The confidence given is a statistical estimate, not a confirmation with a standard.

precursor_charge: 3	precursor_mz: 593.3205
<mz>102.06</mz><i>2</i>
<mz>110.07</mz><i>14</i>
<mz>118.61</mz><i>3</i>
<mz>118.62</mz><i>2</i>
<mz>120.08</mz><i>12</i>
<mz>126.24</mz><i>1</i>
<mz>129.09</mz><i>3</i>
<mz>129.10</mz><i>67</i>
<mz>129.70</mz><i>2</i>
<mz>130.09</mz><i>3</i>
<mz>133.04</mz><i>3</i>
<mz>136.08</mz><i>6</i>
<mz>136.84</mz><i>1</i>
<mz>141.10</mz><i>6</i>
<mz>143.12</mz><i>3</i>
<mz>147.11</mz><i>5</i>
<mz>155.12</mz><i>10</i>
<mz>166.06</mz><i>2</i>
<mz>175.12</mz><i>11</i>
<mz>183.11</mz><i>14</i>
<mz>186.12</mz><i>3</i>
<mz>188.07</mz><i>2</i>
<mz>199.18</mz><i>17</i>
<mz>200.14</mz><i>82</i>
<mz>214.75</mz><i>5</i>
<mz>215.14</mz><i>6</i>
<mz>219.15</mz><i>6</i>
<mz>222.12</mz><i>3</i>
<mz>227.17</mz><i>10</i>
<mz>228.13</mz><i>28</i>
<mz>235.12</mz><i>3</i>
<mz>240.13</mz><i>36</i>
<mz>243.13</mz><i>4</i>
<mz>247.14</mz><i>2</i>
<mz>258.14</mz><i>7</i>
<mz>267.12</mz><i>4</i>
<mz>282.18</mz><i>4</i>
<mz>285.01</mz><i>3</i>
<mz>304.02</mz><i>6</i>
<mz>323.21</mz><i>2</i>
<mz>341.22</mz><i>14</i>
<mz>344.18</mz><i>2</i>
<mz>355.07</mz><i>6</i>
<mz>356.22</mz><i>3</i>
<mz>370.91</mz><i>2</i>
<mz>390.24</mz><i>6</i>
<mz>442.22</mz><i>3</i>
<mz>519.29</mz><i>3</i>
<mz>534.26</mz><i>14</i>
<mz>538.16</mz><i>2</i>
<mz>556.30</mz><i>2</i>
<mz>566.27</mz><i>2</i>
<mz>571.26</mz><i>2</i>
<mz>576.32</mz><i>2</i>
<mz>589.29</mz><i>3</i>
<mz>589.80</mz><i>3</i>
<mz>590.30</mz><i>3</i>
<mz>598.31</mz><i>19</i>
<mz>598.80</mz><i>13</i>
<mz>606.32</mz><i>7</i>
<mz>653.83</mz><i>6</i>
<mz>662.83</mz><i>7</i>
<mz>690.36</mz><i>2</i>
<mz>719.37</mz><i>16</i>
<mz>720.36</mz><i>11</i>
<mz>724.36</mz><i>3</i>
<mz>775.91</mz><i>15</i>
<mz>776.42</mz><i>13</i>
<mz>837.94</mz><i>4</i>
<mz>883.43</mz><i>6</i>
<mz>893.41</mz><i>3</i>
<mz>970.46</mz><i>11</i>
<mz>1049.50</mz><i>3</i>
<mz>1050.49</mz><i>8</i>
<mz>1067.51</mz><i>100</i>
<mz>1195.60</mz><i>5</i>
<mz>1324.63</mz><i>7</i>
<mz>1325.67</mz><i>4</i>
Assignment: NLIIEKPSYNSESKR (confidence 0.99)
Formula: C77H128N22O26 | Theoretical neutral mass: 1776.9370 Da | Precursor mass error: +1.5 ppm | Species: Helicobacter cinaedi | Observed mass: 1776.940 Da | Order not shown by the fragments: N1-L2, S13-K14
Assignments: 102.06 is Imm-E, 136.08 is Imm-Y, 175.12 is y1, 199.18 is int(LI-CO), 200.14 is a2, 215.14 is int(IE-CO), 227.17 is int(LI), 228.13 is b2, 240.13 is int(EK-H2O), 243.13 is int(IE), 258.14 is int(EK), 323.21 is b3-H2O, 341.22 is b3, 356.22 is int(IIE), 390.24 is y3, 442.22 is y7++, 519.29 is y4, 534.26 is y9++, 589.29 is y5-NH3, 589.80 is y10-NH3++, 590.30 is y10-NH3++ isotope, 598.31 is y10++, 606.32 is y5, 653.83 is y11-H2O++, 662.83 is y11++, 719.37 is y12++, 720.36 is y6, 775.91 is y13++, 883.43 is y7, 970.46 is y8, 1049.50 is y9-H2O, 1050.49 is y9-NH3, 1067.51 is y9, 1195.60 is y10, 1324.63 is y11

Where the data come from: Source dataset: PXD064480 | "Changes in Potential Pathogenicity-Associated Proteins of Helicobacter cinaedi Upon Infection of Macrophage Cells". Source species: Helicobacter cinaedi CCUG 18818 = ATCC BAA-847. Experimental condition: strain: ATCC BAA-847. Protease: trypsin. Note that the instrument was Q Exactive HF.